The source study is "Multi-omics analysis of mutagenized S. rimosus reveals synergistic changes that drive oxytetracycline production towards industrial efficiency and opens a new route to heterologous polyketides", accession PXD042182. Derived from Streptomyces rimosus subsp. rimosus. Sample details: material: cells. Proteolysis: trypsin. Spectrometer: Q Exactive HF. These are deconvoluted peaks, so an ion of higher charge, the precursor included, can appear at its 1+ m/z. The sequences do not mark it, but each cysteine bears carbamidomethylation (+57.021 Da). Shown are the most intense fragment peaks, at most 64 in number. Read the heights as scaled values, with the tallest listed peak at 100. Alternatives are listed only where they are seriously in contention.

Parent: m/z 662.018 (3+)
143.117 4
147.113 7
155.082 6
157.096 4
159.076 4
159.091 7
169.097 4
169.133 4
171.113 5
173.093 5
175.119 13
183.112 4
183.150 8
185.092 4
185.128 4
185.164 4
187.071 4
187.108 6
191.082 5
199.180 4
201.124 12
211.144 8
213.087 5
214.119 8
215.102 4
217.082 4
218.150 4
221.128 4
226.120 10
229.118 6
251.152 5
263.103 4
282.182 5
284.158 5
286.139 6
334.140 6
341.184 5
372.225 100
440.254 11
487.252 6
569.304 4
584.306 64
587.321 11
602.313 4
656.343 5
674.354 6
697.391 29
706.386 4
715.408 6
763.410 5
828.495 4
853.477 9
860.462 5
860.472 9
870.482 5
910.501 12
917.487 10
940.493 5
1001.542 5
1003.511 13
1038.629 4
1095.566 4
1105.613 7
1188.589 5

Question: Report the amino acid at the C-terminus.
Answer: That is lysine (K).

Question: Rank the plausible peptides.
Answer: SPVGVFSLTDAGGVLPDPGAK
Match confidence: near certain, 99%

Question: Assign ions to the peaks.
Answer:
  147.113 y1
  218.150 y2
  372.225 y4
  487.252 y5
  584.306 y6
  697.391 y7
  853.477 y9
  910.501 y10
  185.092 b2
  284.158 b3
  341.184 b4
  440.254 b5
  587.321 b6
  674.354 b7
  1003.511 b10
  1188.589 b13
  201.124 y2-NH3
  940.493 y20-NH3²⁺
  569.304 b6-H2O
  870.482 b9-H2O
  157.096 a2
  656.343 prec-NH3³⁺
  155.082 PG internal
  159.076 DA-CO internal
  183.150 LP-CO internal
  187.071 DA internal
  211.144 LP internal
  213.087 PD internal
  214.119 GGV internal
  217.082 TD internal
  226.120 PGA internal

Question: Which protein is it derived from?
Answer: L,D-TPase catalytic domain-containing protein (SRIMR7_04550, A0ABY3YTW7), residues 115 to 135.